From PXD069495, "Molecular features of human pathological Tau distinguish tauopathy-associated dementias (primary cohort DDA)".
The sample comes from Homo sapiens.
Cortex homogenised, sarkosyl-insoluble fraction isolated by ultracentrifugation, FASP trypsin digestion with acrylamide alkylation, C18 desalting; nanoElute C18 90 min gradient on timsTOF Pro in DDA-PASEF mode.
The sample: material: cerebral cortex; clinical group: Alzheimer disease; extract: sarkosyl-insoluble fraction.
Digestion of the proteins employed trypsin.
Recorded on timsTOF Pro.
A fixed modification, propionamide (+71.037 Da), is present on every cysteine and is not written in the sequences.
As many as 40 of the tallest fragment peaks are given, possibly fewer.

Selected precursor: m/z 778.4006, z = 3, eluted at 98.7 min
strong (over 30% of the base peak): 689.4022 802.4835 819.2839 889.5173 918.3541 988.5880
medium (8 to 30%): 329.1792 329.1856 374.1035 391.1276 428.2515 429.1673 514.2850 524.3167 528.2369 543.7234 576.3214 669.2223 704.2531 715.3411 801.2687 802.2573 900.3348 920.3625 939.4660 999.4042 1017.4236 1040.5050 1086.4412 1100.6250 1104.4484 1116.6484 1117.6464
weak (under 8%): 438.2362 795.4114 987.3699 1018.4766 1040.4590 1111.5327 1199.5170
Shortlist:
- QDM[Oxidation]PSEDVVSLQVSLINLAMK (near certain)
Mods: oxidation on M3
Molecular formula: C99H169N25O35S2
Theoretical neutral mass: 2332.1654 Da
Precursor mass error: +6.2 ppm
Matched intensity: 77%
Bond coverage: 12 of 20
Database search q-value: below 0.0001
Organism: Homo sapiens
Fragment ions: 576.32 [y5], 689.40 [y6], 802.48 [y7], 889.52 [y8], 988.59 [y9], 1116.65 [y10], 391.13 [b3], 704.25 [b6], 819.28 [b7], 918.35 [b8], 1017.42 [b9], 1104.45 [b10], 374.10 [b3-NH3], 801.27 [b7-H2O], 802.26 [b7-NH3], 900.33 [b8-H2O], 999.40 [b9-H2O], 1040.46 [b10-CH4SO], 1086.44 [b10-H2O], 1199.52 [b11-H2O], 428.25 [int VSLQ], 1117.65 [y10 M+1]